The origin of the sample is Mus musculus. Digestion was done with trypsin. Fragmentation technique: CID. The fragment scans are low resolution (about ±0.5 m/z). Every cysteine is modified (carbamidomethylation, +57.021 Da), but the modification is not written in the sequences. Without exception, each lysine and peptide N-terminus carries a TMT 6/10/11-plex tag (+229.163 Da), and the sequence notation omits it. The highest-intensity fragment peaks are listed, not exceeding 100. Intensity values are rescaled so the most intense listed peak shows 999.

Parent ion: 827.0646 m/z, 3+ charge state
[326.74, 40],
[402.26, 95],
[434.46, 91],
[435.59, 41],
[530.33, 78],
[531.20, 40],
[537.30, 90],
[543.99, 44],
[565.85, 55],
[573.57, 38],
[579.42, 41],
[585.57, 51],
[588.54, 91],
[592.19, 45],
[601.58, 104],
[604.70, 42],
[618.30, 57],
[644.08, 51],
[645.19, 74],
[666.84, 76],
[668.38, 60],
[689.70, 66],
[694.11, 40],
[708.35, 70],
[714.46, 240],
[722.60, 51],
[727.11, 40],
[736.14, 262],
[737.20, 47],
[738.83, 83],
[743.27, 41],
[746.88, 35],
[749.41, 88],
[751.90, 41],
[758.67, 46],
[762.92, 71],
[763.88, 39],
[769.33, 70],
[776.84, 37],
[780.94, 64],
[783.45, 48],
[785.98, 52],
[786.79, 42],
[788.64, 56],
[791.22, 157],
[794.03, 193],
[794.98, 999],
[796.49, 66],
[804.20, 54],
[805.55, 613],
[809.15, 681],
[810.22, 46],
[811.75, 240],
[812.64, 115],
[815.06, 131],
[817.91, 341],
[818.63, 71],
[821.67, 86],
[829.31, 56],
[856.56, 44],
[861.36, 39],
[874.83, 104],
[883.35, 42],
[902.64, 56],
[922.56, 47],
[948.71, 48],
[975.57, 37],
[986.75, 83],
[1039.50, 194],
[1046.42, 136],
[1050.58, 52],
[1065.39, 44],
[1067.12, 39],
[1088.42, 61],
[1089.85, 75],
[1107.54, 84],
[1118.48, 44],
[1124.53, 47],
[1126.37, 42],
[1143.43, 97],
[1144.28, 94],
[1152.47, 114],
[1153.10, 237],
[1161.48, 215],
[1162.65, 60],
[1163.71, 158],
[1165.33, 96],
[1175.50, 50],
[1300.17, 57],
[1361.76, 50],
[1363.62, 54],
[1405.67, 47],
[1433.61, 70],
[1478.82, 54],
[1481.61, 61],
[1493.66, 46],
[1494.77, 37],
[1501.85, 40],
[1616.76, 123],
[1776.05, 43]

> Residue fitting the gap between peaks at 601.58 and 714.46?
Spacing 112.88 -> leucine or isoleucine (L/I), residue mass 113.08.

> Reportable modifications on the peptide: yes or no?
No, nothing to report.

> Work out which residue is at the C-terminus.
Arginine, symbol R.

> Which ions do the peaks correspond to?
1107.54 (y7); 1433.61 (y10 +PTQ); 883.35 (y13 2+ +DGC); 975.57 (y15 2+ +AL); 1039.50 (y17 2+ +AG); 402.26 (b2 +GD); 530.33 (b4 +AG); 601.58 (b5 +A); 714.46 (b6 +L); 1046.42 (b9 +DGC); 1143.43 (b10 +P); 1501.85 (b13 +TQE); 1616.76 (b14 +D); 809.15 (b14 2+); 1153.10 (b18 2+); 874.83 (y13-H2O 2+ or y13-NH3 2+)

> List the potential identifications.
- GDAGALDGCPTQEDDTKDR, probability 0.99

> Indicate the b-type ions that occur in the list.
b2, b4, b5, b6, b9, b10, b13, b14 and b18.

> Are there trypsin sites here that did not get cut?
1 found, after K17.